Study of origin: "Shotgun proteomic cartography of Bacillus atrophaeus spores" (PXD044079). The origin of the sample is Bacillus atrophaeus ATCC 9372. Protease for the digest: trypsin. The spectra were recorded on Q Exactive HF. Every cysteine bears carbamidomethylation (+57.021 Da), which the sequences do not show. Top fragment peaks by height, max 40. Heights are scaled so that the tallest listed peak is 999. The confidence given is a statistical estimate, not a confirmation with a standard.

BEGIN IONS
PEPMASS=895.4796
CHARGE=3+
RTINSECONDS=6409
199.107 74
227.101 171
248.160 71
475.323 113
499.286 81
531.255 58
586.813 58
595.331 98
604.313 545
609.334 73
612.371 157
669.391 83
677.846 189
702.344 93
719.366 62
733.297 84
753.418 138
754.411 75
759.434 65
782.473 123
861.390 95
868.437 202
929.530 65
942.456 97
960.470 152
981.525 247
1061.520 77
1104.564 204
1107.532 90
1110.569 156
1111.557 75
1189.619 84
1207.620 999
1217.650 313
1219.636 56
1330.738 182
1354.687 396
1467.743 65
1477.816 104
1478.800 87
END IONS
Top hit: GNYTLGIKEQLIFPEIDYDKVTK
Probability correct: 99%
Modified residues: none
Chemical formula: C124H194N28O38
Monoisotopic mass: 2683.4109 Da
Error: +2.3 ppm
Share of listed intensity explained: 75%
Protein: Large ribosomal subunit protein uL5 (rplE, A0ABM5M3M0)
Position in protein: 126-148
Residues whose order the peaks leave open: G1-I7, K8-Q10, Y18-D19, K20-V21, T22-K23
Peak annotations:
m/z 248.160: y2
m/z 475.323: y4
m/z 753.418: y6
m/z 868.437: y7
m/z 981.525: y8
m/z 1110.569: y9
m/z 1207.620: y10
m/z 604.313: y10²⁺
m/z 1354.687: y11
m/z 677.846: y11²⁺
m/z 719.366: b7
m/z 1104.564: b10
m/z 1217.650: b11
m/z 609.334: b11²⁺
m/z 1330.738: b12
m/z 1477.816: b13
m/z 1189.619: y10-H2O
m/z 531.255: b5-H2O
m/z 702.344: b7-NH3
m/z 199.107: int(PE-CO)
m/z 227.101: int(PE)
m/z 499.286: int(IKEQ)
m/z 733.297: int(PEIDYD)